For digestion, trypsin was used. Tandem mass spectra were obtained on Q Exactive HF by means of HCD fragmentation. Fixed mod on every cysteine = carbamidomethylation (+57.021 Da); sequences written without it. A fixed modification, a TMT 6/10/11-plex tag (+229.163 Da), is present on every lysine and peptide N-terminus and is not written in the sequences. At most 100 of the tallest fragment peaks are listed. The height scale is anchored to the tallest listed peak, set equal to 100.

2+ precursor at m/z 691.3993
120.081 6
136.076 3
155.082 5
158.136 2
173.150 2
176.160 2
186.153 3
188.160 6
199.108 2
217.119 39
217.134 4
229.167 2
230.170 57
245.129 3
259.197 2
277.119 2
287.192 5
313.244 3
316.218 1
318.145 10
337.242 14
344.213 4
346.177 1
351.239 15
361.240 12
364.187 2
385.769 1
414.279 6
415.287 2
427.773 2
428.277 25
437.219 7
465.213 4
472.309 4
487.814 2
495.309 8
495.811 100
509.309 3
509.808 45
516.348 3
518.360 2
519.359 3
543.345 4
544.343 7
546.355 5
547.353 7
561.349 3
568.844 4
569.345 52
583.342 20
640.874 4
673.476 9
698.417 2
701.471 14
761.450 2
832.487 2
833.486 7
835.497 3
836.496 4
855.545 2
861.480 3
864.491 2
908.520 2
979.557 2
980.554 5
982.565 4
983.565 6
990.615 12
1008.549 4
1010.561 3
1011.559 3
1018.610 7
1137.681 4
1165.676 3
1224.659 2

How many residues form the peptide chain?
9 residues in total.

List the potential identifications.
#1 GGKPGYFPT: confident

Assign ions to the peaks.
230.170: tag ion, 509.808: b6++, 217.119: y2, 428.277: b5++, 583.342: b7++, 701.471: b3, 990.615: a6, 318.145: int PGY, 673.476: a3, 1018.610: b6, 120.081: imm. F, 287.192: b1, 1137.681: a7, 344.213: b2, 465.213: int PGYF, 136.076: imm. Y, 1165.676: b7, 259.197: a1, 855.545: b5, 199.108: y2-H2O, 364.187: y3, 346.177: y3-H2O, 316.218: a2